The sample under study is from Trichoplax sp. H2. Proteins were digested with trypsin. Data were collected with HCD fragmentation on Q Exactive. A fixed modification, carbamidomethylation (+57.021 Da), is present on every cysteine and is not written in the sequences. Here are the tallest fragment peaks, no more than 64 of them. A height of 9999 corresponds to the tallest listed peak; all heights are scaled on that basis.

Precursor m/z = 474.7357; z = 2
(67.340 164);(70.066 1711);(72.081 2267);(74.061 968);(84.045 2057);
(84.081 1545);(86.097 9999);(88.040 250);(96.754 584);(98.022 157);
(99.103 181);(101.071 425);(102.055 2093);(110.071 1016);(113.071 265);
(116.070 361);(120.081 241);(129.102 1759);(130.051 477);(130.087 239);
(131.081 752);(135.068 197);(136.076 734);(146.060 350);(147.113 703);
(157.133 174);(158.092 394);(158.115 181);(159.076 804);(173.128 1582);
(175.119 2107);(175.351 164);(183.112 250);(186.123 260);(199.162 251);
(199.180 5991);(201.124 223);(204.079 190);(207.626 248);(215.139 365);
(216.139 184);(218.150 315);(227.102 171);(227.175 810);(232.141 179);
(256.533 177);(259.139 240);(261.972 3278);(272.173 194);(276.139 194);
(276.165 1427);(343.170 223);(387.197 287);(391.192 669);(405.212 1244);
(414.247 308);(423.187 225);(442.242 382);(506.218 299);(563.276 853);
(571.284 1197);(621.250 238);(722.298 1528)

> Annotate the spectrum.
175.12 y1 +R
391.19 y3 +TD
506.22 y4 +D
621.25 y5 +D
722.30 y6 +T
227.18 b2 +LI
158.09 y1-NH3
199.18 a2
74.06 imm(T)
86.10 imm(L/I)
88.04 imm(D)

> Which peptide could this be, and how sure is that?
* LITDDTDR (prob. 95%)

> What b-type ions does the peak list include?
b2.